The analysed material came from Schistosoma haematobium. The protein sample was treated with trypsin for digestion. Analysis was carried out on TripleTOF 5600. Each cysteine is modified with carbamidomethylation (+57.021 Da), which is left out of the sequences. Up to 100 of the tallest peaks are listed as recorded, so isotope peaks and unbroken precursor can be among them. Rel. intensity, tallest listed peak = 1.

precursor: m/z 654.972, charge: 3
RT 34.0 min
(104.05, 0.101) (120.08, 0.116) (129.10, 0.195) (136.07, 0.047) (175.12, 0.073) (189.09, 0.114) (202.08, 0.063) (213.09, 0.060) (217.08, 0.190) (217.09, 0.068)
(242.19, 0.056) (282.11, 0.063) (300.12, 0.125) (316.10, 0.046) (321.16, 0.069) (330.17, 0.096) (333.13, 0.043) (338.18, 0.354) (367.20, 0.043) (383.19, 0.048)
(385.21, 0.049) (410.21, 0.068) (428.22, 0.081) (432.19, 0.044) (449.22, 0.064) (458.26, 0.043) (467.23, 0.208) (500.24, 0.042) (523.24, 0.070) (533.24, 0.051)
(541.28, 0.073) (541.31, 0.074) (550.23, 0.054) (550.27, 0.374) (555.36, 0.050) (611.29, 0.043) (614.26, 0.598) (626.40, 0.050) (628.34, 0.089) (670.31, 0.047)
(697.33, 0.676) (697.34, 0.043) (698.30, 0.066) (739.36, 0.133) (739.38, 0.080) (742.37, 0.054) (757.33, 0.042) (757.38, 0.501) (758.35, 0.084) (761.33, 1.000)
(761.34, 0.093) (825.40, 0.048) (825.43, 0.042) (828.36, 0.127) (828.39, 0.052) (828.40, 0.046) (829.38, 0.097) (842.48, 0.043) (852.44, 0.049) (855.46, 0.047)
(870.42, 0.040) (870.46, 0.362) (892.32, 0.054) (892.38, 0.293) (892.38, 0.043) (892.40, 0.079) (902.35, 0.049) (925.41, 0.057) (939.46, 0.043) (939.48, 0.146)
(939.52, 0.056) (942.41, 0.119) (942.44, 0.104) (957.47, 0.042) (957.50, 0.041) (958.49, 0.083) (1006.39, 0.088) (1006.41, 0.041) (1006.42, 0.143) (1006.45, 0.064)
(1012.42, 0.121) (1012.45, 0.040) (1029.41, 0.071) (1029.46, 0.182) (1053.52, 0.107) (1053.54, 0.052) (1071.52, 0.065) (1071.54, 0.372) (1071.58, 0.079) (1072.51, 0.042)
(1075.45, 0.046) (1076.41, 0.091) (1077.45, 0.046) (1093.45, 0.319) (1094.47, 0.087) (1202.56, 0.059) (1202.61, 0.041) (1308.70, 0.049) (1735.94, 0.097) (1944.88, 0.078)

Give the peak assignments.
104.05,immonium M
120.08,immonium F
136.07,immonium Y
175.12,y1
189.09,a2
202.08,int(SN)
217.08,b2
242.19,int(IK)
282.11,int(PDS-H2O)
300.12,int(PDS)
321.16,y2-NH3
330.17,b3
338.18,y2
428.22,int(KPDS)
449.22,y3-H2O
458.26,b4
467.23,y3
500.24,int(PDSIS)
550.27,y4-CH4SO
614.26,y4
697.33,y5-CH4SO
739.36,b7-H2O
757.38,b7
761.33,y5
852.44,b8-H2O
870.46,b8
892.38,y6
939.48,b9-H2O
942.41,y7-CH4SO
957.50,b9
1006.41,y7
1029.46,y8-CH4SO
1053.52,b10-H2O
1071.54,b10
1076.41,y8-NH3
1093.45,y8

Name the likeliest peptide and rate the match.
SEIKPDSISNMFM[+15.9949]EYR
Certainty: secure
Could also be: none found

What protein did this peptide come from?
Leishmanolysin-like peptidase (MS3_00010875, A0A922LFR7), residues 441 to 456; it is shared, with other genes numbering 1.

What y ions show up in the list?
y1, y2, y3, y4, y5, y6, y7 and y8.

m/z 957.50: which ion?
Assignment for m/z 957.50: b9, i.e. the first 9 residues (SEIKPDSIS), charge 1+.

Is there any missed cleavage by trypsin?
Count: 0.